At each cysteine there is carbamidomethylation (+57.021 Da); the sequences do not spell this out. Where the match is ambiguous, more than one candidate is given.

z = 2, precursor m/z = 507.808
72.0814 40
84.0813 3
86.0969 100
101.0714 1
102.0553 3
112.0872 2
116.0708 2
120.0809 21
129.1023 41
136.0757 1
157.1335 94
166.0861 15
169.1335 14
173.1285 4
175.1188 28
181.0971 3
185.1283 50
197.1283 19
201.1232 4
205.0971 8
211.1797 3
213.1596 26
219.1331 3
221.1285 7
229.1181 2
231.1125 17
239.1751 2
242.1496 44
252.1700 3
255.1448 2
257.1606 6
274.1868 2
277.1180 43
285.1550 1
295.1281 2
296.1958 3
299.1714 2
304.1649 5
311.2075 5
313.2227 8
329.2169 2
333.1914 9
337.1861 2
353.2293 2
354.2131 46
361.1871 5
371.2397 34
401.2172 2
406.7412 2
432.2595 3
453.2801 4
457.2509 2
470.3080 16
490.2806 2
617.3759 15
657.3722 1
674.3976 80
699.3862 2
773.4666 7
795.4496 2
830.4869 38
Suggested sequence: ALGVGFVPVR [99%]
Chemical formula: C48H79N13O11
Calculated mass: 1013.6022 Da
Matched intensity: 75%
Bonds covered: 8 of 9
Source protein: Adenine phosphoribosyltransferase 1 (APT1, P49435)
Termini: one end was not made by the enzyme
Ions assigned:
imm(V): 72.0814
imm(L/I): 86.0969
imm(R-NH3): 112.0872
imm(F): 120.0809
a2: 157.1335
internal VP-CO: 169.1335
y1: 175.1188
b2: 185.1283
internal VP: 197.1283
internal GF: 205.0971
b3: 242.1496
y2-NH3: 257.1606
y2: 274.1868
internal VPV: 296.1958
internal VGF: 304.1649
y3-H2O: 353.2293
y3-NH3: 354.2131
internal GVGF: 361.1871
y3: 371.2397
internal GFVP: 401.2172
y4-NH3: 453.2801
y4: 470.3080
y5: 617.3759
y6-NH3: 657.3722
y6: 674.3976
y7: 773.4666
y8: 830.4869

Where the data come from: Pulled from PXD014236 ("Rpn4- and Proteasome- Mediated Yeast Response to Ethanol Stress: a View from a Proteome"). This one is from Saccharomyces cerevisiae. Conditions of this sample: medium: YPD. The digestion used trypsin. The peptides were measured on Q Exactive HF.